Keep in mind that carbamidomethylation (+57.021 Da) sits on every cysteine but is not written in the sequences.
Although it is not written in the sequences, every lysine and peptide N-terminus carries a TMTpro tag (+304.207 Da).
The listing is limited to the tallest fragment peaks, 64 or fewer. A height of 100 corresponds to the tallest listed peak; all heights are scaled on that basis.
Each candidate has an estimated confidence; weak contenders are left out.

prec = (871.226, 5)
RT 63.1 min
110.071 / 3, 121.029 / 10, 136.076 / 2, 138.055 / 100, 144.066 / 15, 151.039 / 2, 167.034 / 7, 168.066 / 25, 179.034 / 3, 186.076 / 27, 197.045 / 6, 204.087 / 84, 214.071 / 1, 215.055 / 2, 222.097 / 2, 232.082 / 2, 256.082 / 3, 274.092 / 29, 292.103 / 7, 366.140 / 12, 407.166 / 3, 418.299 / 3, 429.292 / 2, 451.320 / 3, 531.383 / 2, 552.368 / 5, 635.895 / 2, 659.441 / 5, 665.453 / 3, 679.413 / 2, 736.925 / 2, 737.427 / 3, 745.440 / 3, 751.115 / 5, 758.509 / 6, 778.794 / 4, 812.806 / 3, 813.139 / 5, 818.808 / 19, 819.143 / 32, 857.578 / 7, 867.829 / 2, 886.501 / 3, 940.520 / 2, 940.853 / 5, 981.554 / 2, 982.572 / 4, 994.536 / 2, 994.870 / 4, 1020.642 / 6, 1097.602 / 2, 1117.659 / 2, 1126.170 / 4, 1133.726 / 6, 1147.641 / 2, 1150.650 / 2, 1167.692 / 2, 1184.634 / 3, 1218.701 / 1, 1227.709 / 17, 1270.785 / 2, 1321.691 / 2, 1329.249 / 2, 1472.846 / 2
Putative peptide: none found
Measured neutral mass: 4351.094 Da

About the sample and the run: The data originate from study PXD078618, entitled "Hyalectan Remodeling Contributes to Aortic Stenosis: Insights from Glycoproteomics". In terms of species, the sample is from Homo sapiens. Glycoproteomic profiling of human aortic valve leaflets to study extracellular matrix and proteoglycan (hyalectan) remodeling in calcific aortic valve disease. Control valves from transplant donors were compared with noncalcified and calcified regions of diseased valves, multiplexed by TMTpro labelling with a pooled reference channel. Sample details: material: aortic valve leaflet; extract: guanidine HCl extract, glycopeptide enriched (HILIC-Z); multiplexed groups: control valve, noncalcified and calcified regions of diseased valve, pooled reference. Proteolytic enzyme: trypsin. The peptide ions were fragmented by HCD; the mass spectrometer was Orbitrap Ascend.